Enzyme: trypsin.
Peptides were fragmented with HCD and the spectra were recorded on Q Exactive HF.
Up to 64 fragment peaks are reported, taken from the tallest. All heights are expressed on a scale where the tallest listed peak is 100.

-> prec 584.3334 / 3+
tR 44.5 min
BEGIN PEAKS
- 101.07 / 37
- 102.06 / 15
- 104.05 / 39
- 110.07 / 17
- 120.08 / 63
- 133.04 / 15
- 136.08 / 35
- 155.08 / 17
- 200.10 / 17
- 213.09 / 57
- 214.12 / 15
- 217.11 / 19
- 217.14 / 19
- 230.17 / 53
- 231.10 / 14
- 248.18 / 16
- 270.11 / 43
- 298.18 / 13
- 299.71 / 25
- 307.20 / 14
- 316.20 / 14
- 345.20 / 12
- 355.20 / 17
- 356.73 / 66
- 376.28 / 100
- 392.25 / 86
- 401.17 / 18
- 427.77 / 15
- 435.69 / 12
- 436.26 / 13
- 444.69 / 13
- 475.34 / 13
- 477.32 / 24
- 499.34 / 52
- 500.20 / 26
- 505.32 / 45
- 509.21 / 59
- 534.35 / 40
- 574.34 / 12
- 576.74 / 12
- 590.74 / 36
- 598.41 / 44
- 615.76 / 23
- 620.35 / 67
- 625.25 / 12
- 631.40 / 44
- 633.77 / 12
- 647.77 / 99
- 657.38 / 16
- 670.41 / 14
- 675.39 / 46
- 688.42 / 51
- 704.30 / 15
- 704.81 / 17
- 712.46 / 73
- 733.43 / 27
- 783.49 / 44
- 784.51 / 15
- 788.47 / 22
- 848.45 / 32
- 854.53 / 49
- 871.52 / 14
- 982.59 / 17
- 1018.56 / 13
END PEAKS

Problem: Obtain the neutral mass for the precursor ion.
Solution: Neutral mass = 3 × (m/z − 1.00728) = 1749.978 Da.

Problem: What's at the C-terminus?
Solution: Lysine, i.e. K.

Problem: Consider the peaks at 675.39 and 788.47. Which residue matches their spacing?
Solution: It works out to 113.08, which fits leucine or isoleucine (L/I) (residue mass 113.08).

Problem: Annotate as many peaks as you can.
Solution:
| m/z | ion |
|---|---|
| 102.06 | immonium E |
| 230.17 | intact tag |
| 376.28 | y1 |
| 505.32 | y2 |
| 574.34 | b4 |
| 620.35 | y3 |
| 657.38 | b5-H2O |
| 675.39 | b5 |
| 733.43 | y4 |
| 788.47 | b6 |
| 871.52 | b7-H2O |
| 1018.56 | b8 |

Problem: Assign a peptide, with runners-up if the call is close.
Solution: (+229.16)-SLSGTLTELDEK(+229.16) 0.99
Further peaks fit a co-eluting peptide: (+229.16)-DM(+15.99)HGDSEYNIMFGPDIC(+57.02)GPGTK(+229.16), 5+, precursor 583.88. Ions: y2 477.32, y3 534.35, y4 631.40, y5 688.42, y6 848.45